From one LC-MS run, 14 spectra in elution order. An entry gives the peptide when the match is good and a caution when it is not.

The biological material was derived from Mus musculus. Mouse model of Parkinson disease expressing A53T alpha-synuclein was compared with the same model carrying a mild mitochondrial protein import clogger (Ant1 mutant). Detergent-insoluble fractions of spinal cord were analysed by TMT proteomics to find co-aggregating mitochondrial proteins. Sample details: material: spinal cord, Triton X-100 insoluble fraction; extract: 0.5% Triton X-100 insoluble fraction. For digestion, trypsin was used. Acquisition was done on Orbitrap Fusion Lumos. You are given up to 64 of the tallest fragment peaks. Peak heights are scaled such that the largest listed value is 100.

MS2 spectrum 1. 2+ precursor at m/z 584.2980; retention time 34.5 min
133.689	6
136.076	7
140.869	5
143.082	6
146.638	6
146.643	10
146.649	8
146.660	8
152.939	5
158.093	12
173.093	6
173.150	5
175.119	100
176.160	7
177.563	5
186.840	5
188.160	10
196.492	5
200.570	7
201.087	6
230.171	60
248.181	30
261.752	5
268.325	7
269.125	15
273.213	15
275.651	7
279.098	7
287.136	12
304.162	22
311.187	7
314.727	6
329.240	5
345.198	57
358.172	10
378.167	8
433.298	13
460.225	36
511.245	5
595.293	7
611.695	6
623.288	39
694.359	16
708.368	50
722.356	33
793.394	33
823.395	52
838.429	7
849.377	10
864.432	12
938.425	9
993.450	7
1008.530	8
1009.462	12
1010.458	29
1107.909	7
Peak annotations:
175.119 → y1
304.162 → y2
708.368 → y6
823.395 → y7
345.198 → b1
460.225 → b2
623.288 → b3
722.356 → b4
793.394 → b5
864.432 → b6
158.093 → y1-17
287.136 → y2-17
358.172 → y3-17
595.293 → a3
694.359 → a4
143.082 → internal AA
173.093 → internal AE-28
201.087 → internal AE
279.098 → internal DY
378.167 → internal DYV
136.076 → Y immonium
230.171 → cleaved tag
Best match: [TMT6plex]-N[Deamidated]DYVAAER
Confidence: high
Molecular formula: C47[13C]4H79N12[15N]O18
Source protein: Gamma-soluble NSF attachment protein (Napg, Q9CWZ7)
Position in protein: 208-215
Organism: Mus musculus
Observed mass: 1166.581 Da
Order not shown by the fragments: none

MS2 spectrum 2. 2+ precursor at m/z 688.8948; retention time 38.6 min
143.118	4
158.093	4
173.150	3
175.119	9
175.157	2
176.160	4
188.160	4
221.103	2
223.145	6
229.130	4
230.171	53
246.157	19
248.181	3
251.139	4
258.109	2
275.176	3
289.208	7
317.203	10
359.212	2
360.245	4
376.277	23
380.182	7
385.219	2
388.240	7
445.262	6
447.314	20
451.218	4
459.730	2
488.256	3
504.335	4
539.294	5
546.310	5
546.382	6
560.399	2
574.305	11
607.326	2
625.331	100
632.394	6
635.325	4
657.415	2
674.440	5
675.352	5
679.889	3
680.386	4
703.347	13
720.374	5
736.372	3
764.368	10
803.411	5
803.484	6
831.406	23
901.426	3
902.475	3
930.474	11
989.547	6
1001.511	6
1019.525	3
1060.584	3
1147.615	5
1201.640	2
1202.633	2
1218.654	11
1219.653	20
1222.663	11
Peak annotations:
376.277 → y1
447.314 → y2
546.382 → y3
674.440 → y4
803.484 → y5
989.547 → y7
1060.584 → y8
317.203 → b1
388.240 → b2
445.262 → b3
574.305 → b4
703.347 → b5
831.406 → b6
930.474 → b7
1001.511 → b8
657.415 → y4-17
289.208 → a1
360.245 → a2
546.310 → a4
675.352 → a5
803.411 → a6
902.475 → a7
679.889 → p-18^2+
680.386 → p-17^2+
258.109 → internal AGE
230.171 → cleaved tag
Best match: [TMT6plex]-SAGEEQVAK[TMT6plex]
Confidence: high
Molecular formula: C53[13C]8H103N13[15N]2O20
Source protein: Neurofilament light polypeptide (Nefl, P08551)
Position in protein: 532-540
Organism: Mus musculus
Observed mass: 1375.775 Da
Order not shown by the fragments: none

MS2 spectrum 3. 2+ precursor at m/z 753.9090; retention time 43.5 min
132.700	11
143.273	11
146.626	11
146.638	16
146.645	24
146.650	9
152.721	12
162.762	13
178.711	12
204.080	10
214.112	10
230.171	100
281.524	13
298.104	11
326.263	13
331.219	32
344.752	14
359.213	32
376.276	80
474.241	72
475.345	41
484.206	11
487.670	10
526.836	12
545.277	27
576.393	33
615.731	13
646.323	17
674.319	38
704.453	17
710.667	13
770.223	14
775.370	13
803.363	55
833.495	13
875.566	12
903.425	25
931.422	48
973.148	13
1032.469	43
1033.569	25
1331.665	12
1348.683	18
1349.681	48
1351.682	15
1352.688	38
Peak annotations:
376.276 → y1
475.345 → y2
576.393 → y3
704.453 → y4
833.495 → y5
1033.569 → y7
359.213 → b1
474.241 → b2
545.277 → b3
674.319 → b4
803.363 → b5
931.422 → b6
1032.469 → b7
331.219 → a1
646.323 → a4
775.370 → a5
903.425 → a6
230.171 → cleaved tag
Best match: [TMT6plex]-EDAEEQTVK[TMT6plex]
Confidence: high
Molecular formula: C58[13C]8H109N13[15N]2O24
Source protein: Microtubule-associated protein 1A (Map1a, Q9QYR6)
Position in protein: 1036-1044
Organism: Mus musculus
Observed mass: 1505.803 Da
Order not shown by the fragments: none

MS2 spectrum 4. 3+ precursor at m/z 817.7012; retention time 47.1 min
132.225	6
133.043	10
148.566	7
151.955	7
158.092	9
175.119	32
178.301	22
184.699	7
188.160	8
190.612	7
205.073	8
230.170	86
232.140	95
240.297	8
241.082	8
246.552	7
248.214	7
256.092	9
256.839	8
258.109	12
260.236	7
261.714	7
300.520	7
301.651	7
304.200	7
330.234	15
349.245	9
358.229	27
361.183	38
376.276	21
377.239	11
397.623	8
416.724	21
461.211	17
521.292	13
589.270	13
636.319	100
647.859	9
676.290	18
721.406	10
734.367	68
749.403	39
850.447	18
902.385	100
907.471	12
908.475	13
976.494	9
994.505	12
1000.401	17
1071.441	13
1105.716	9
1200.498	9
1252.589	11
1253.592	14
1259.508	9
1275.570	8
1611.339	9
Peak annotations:
175.119 → y1
232.140 → y2
461.211 → y4
589.270 → y5
1000.401 → y8
1071.441 → y9
358.229 → b1
521.292 → b2
636.319 → b3
749.403 → b4
850.447 → b5
907.471 → b6
994.505 → b7
1252.589 → b9
158.092 → y1-17
976.494 → b7-18
330.234 → a1
721.406 → a4
258.109 → internal EQ
133.043 → C(cam) immonium
230.170 → cleaved tag
908.475 → b6 iso1
1253.592 → b9 iso1
Best match: [TMT6plex]-QYDLTGSEEQAC[Carbamidomethyl]NHQNN[Deamidated]GR
Confidence: high
Molecular formula: C95[13C]4H152N31[15N]O39S
Source protein: DnaJ homolog subfamily B member 14 (Dnajb14, Q149L6)
Position in protein: 167-185
Organism: Mus musculus
Observed mass: 2450.082 Da
Order not shown by the fragments: C12-H14, N16-N17

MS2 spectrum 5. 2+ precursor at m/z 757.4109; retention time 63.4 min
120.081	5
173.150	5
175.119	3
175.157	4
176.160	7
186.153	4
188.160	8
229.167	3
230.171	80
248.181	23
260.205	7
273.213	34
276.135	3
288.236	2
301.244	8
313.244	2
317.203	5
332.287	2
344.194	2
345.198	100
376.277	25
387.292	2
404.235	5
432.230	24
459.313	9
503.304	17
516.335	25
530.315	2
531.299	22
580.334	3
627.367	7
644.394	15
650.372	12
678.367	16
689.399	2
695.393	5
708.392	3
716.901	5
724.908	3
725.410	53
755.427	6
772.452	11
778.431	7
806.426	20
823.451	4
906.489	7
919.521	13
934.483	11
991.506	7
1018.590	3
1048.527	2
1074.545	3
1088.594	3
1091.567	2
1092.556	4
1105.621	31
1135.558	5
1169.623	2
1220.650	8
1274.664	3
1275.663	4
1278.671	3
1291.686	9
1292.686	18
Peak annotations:
376.277 → y1
580.334 → y3
708.392 → y4
1169.623 → y8
345.198 → b1
432.230 → b2
531.299 → b3
678.367 → b4
806.426 → b5
934.483 → b6
991.506 → b7
459.313 → y2-64
516.335 → y3-64
644.394 → y4-64
772.452 → y5-64
919.521 → y6-64
1018.590 → y7-64
1105.621 → y8-64
1074.545 → b8-64
317.203 → a1
404.235 → a2
503.304 → a3
650.372 → a4
778.431 → a5
906.489 → a6
725.410 → p-64^2+
120.081 → F immonium
230.171 → cleaved tag
Best match: [TMT6plex]-N[Deamidated]SVFQQGM[Oxidation]K[TMT6plex]
Confidence: high
Molecular formula: C60[13C]8H110N14[15N]2O20S
Observed mass: 1512.807 Da
Order not shown by the fragments: none

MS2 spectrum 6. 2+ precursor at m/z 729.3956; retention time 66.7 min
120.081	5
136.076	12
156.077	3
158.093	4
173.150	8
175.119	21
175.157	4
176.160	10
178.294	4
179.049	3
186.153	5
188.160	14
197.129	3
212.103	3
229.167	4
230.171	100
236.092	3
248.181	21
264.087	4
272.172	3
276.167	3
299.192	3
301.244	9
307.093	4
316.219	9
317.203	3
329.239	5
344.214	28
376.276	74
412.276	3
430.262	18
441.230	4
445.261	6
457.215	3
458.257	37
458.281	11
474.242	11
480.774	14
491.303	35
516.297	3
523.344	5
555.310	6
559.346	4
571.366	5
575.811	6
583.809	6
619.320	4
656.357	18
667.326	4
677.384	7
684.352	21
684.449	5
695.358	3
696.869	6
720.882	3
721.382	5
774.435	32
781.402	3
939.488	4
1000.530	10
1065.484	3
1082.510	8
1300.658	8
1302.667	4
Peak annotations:
376.276 → y1
491.303 → y2
677.384 → y3
774.435 → y4
1000.530 → y6
344.214 → b1
458.257 → b2
555.310 → b3
684.352 → b4
781.402 → b5
1082.510 → b7
441.230 → b2-17
667.326 → b4-17
1065.484 → b7-17
316.219 → a1
430.262 → a2
656.357 → a4
720.882 → p-17^2+
212.103 → internal NP
230.171 → cleaved tag
721.382 → p-17^2+ iso1
Best match: [TMT6plex]-NNPEPWN[Deamidated]K[TMT6plex]
Confidence: high
Molecular formula: C60[13C]8H102N14[15N]2O19
Source protein: Cytochrome c oxidase subunit NDUFA4 (Ndufa4, Q62425)
Position in protein: 49-56
Organism: Mus musculus
Observed mass: 1456.777 Da
Order not shown by the fragments: none

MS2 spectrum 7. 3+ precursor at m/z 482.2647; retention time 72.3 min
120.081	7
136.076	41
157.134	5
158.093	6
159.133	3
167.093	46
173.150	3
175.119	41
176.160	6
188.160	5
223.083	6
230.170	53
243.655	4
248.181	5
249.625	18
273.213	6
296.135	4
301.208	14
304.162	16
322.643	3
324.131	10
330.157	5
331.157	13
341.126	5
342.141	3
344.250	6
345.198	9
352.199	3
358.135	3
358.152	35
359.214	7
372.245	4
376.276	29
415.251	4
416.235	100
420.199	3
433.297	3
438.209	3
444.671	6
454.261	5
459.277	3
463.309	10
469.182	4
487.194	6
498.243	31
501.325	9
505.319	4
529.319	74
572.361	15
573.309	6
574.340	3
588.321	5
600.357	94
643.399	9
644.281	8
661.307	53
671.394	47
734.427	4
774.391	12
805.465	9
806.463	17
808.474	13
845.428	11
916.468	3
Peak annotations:
175.119 → y1
304.162 → y2
498.243 → y3
249.625 → y3^2+
661.307 → y4
331.157 → y4^2+
774.391 → y5
845.428 → y6
916.468 → y7
301.208 → b1
416.235 → b2
529.319 → b3
600.357 → b4
671.394 → b5
158.093 → y1-17
644.281 → y4-17
322.643 → y4-17^2+
273.213 → a1
501.325 → a3
572.361 → a4
643.399 → a5
296.135 → internal H[Carbamidomethyl]E-28
324.131 → internal H[Carbamidomethyl]E
330.157 → internal YH[Carbamidomethyl]-28
358.152 → internal YH[Carbamidomethyl]
469.182 → internal YH[Carbamidomethyl]E-18
487.194 → internal YH[Carbamidomethyl]E
136.076 → Y immonium
230.170 → cleaved tag
Best match: [TMT6plex]-ADLAAIYH[Carbamidomethyl]ER
Confidence: medium
Observed mass: 1443.772 Da

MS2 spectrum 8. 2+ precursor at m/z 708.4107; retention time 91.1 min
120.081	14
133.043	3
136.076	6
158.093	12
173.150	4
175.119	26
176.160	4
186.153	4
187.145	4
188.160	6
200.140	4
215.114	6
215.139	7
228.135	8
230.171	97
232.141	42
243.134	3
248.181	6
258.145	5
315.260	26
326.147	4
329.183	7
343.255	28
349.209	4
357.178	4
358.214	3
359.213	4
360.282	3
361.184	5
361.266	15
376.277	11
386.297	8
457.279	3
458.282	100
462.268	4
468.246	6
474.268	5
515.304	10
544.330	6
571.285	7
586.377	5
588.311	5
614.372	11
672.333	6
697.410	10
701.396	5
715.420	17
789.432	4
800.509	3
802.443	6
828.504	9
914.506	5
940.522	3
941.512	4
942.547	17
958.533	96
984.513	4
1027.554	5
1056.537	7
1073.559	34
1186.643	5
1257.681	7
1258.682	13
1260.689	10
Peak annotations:
175.119 → y1
232.141 → y2
361.184 → y3
474.268 → y4
588.311 → y5
701.396 → y6
802.443 → y7
958.533 → y9
1073.559 → y10
343.255 → b1
458.282 → b2
515.304 → b3
614.372 → b4
715.420 → b5
828.504 → b6
942.547 → b7
158.093 → y1-17
215.114 → y2-17
571.285 → y5-17
940.522 → y9-18
941.512 → y9-17
1056.537 → y10-17
697.410 → b5-18
315.260 → a1
586.377 → a4
800.509 → a6
187.145 → internal TL-28
200.140 → internal LN-28
215.139 → internal TL
228.135 → internal LN
243.134 → internal LE
258.145 → internal GVT
329.183 → internal TLN
357.178 → internal NLE
230.171 → cleaved tag
Best match: [TMT6plex]-LN[Deamidated]GVTLNLEGR
Confidence: high
Molecular formula: C58[13C]4H107N16[15N]O20
Source protein: Contactin-associated protein 1 (Cntnap1, O54991)
Position in protein: 937-947
Organism: Mus musculus
Observed mass: 1414.807 Da
Order not shown by the fragments: none

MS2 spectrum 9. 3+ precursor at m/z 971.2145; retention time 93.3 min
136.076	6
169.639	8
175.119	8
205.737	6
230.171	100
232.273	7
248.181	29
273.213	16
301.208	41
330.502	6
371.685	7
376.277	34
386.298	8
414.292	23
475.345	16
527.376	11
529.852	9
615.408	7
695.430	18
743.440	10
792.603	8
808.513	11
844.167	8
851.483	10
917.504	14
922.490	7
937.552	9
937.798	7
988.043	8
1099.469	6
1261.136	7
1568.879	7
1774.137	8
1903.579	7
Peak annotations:
376.277 → y1
475.345 → y2
695.430 → y4
808.513 → y5
937.552 → y6
301.208 → b1
414.292 → b2
527.376 → b3
529.852 → b6^2+
743.440 → b10^2+
922.490 → b13-17^2+
273.213 → a1
386.298 → a2
136.076 → Y immonium
230.171 → cleaved tag
Best match: [TMT6plex]-ALLSSK[TMT6plex]PTNDNTC[Carbamidomethyl]IEIGYVK[TMT6plex] with an M+1 precursor
Confidence: medium
Runners-up: [TMT6plex]-ALLSSK[TMT6plex]PTNDN[Deamidated]TC[Carbamidomethyl]IEIGYVK[TMT6plex] (very low)
The 1 Da shift has two readings: isotope or deamidation.
Source protein: Ankyrin repeat- and BTB/POZ domain-containing protein 3 (Abtb3, Q6GQW0)
Position in protein: 955-974
Organism: Mus musculus
Observed mass: 2910.622 Da (M+1 peak)

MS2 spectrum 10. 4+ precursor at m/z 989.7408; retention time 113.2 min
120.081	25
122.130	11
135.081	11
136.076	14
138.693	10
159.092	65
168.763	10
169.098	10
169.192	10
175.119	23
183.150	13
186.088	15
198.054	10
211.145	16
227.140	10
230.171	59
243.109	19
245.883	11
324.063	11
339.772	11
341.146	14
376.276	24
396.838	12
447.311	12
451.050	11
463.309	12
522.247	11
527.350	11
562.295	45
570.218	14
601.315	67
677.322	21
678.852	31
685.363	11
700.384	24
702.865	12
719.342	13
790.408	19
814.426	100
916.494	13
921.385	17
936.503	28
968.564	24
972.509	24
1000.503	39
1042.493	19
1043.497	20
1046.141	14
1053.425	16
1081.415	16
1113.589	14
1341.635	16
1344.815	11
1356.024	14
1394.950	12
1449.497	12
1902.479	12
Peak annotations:
175.119 → y1
562.295 → y5
677.322 → y6
790.408 → y7
1042.493 → y9
1341.635 → y12
601.315 → b3
700.384 → b4
814.426 → b5
1000.503 → b6
1113.589 → b7
972.509 → a6
243.109 → internal GQG
159.092 → W immonium
230.171 → cleaved tag
1043.497 → y9 iso1
Best match: [TMT6plex]-QQDVNWLGQGLIQSAAANTC[Carbamidomethyl]TQGLEHDLDSVNSR with an M+1 precursor
Confidence: fairly high
Molecular formula: C162[13C]4H265N50[15N]O59S
Source protein: Dystonin (Dst, Q91ZU6)
Position in protein: 5270-5303
Organism: Mus musculus
Observed mass: 3954.934 Da (M+1 peak)
Order not shown by the fragments: Q1-D3, G8-Q22, G23-E25, H26-D27, S30-S33

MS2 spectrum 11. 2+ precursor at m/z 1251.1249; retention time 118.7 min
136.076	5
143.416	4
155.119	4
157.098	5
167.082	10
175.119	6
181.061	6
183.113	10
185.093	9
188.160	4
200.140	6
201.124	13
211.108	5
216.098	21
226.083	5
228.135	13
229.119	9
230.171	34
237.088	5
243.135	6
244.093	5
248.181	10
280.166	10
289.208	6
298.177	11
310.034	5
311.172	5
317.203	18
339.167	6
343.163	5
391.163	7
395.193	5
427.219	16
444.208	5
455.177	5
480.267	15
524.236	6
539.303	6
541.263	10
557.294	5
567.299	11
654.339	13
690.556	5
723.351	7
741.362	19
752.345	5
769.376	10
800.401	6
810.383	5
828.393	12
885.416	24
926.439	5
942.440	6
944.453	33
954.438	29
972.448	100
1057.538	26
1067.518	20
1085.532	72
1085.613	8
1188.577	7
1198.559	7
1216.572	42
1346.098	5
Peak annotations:
317.203 → b1
480.267 → b2
567.299 → b3
741.362 → b5
828.393 → b6
885.416 → b7
972.448 → b8
1085.532 → b9
1216.572 → b10
723.351 → b5-18
810.383 → b6-18
954.438 → b8-18
1067.518 → b9-18
1198.559 → b10-18
289.208 → a1
539.303 → a3
800.401 → a6
944.453 → a8
1057.538 → a9
1188.577 → a10
157.098 → internal PS-28
167.082 → internal PS-18
183.113 → internal SL-18
185.093 → internal PS
200.140 → internal NL-28
201.124 → internal SL
216.098 → internal SQ
226.083 → internal EN-18
228.135 → internal NL
229.119 → internal LD
243.135 → internal LE
244.093 → internal EN
280.166 → internal PSL-18
298.177 → internal PSL
343.163 → internal NLD
427.219 → internal PSLE
444.208 → internal SLEN
541.263 → internal PSLEN
136.076 → Y immonium
230.171 → cleaved tag
Best match: [TMT6plex]-SYSSSSGSLMPSLENLDLSQVA
Confidence: fairly high
Molecular formula: C103[13C]4H174N25[15N]O40S
Source protein: Neurofilament light polypeptide (Nefl, P08551)
Position in protein: 56-77
Organism: Mus musculus
Observed mass: 2500.235 Da
Order not shown by the fragments: P11-A22

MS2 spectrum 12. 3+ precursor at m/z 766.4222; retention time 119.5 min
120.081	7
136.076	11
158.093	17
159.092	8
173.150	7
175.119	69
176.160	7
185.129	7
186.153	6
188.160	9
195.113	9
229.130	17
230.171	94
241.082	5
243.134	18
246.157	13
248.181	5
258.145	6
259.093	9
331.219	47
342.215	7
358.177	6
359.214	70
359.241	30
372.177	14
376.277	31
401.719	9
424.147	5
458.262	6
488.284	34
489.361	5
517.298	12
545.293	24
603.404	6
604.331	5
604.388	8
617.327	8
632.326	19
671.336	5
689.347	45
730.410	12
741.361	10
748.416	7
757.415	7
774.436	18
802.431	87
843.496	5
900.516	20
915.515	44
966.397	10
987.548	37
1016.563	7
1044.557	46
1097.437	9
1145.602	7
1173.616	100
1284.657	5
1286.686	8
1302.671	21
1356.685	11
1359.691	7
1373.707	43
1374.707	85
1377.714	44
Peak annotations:
175.119 → y1
246.157 → y2
359.241 → y3
488.284 → y4
617.327 → y5
158.093 → y1-17
229.130 → y2-17
342.215 → y3-17
120.081 → F immonium
230.171 → cleaved tag
Best match: [TMT6plex]-PAERGPPVRLFTEEELAR with an M+1 precursor
Confidence: fairly high
Molecular formula: C99[13C]4H167N28[15N]O30
Observed mass: 2296.245 Da (M+1 peak)
Order not shown by the fragments: P1-E13

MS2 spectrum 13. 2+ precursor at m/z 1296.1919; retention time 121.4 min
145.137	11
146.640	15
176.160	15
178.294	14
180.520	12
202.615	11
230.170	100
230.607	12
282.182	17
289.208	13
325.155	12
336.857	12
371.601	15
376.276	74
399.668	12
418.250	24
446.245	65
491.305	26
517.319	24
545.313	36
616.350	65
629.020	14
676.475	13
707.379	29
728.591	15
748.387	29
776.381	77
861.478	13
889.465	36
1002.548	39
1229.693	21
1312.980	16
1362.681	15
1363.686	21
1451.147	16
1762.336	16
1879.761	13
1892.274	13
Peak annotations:
376.276 → y1
491.305 → y2
707.379 → y4
1229.693 → y9
446.245 → b2
545.313 → b3
616.350 → b4
776.381 → b5
889.465 → b6
1002.548 → b7
1362.681 → b11
289.208 → a1
418.250 → a2
517.319 → a3
748.387 → a5
282.182 → internal PLA
230.170 → cleaved tag
1363.686 → b11 iso1
Best match: [TMT6plex]-SEVAC[Carbamidomethyl]LLASSDPLAQISEDK[TMT6plex]
Confidence: high
Molecular formula: C105[13C]8H189N25[15N]2O39S
Source protein: Mannose-6-phosphate isomerase (Mpi, Q924M7)
Position in protein: 25-44
Organism: Mus musculus
Observed mass: 2590.369 Da
Order not shown by the fragments: S1-E2, A8-D11, P12-I16, S17-E18

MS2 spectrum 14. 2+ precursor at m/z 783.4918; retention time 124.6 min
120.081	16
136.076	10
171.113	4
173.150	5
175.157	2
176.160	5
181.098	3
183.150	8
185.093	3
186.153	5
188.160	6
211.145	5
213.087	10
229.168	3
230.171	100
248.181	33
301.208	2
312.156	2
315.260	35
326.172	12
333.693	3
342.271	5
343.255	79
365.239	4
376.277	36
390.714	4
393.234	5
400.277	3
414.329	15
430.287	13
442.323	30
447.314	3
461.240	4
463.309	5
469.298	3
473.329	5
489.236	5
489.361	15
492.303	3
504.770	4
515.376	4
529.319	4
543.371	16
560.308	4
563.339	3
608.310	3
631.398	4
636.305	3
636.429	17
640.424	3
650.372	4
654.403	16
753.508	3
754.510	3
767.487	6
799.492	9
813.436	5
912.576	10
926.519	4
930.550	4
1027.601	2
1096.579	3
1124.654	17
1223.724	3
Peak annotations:
376.277 → y1
489.361 → y2
636.429 → y3
799.492 → y4
912.576 → y5
1027.601 → y6
1124.654 → y7
1223.724 → y8
343.255 → b1
442.323 → b2
654.403 → b4
767.487 → b5
930.550 → b6
315.260 → a1
414.329 → a2
185.093 → internal PD-28
213.087 → internal PD
312.156 → internal VPD
326.172 → internal PDL
489.236 → internal PDLY
636.305 → internal PDLYF
120.081 → F immonium
136.076 → Y immonium
230.171 → cleaved tag
Best match: [TMT6plex]-LVPDLYFLK[TMT6plex]
Confidence: high
Molecular formula: C72[13C]8H126N12[15N]2O17
Source protein: Cholesterol transporter ABCA5 (Abca5, Q8K448)
Position in protein: 895-903
Organism: Mus musculus
Observed mass: 1564.969 Da
Order not shown by the fragments: none